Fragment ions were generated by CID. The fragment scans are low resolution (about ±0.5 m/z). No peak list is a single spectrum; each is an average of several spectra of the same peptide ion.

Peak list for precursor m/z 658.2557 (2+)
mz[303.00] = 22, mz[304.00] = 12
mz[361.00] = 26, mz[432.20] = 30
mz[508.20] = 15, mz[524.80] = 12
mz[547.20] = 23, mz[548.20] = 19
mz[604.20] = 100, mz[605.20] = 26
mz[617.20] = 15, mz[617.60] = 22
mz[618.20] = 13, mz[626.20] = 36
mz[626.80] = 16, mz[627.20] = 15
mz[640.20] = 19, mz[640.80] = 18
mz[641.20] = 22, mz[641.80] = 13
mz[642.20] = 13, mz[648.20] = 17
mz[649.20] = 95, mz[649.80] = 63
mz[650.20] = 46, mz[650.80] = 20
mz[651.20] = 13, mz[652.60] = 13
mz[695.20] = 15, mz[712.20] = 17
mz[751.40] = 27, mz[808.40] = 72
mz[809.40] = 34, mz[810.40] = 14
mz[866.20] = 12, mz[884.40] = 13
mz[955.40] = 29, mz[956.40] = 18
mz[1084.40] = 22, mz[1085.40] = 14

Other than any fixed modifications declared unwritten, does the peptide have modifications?
Yes - carbamidomethylation on C1 and oxidation on M4.

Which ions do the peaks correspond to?
y3 +EQR 432.20; y4 +D 547.20; y5 +G 604.20; y6 +F 751.40; y7 +G 808.40; y8 +M(+15.99) 955.40; y9 +E 1084.40; b3 +C(+57.02)AE 361.00; b4 +M(+15.99) 508.20; b6 +GF 712.20; b8 +GD 884.40; b8-H2O 866.20; y2 or y5^2+ 303.00; parent-H2O^2+ 649.20; y5 13C 605.20; y7 13C 809.40; y8 13C 956.40; y9 13C 1085.40

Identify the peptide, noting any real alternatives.
1. C(+57.02)AEM(+15.99)GFGDEQR (99%)

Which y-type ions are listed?
y3, y4, y5, y6, y7, y8 and y9.

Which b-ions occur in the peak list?
b3, b4, b6 and b8.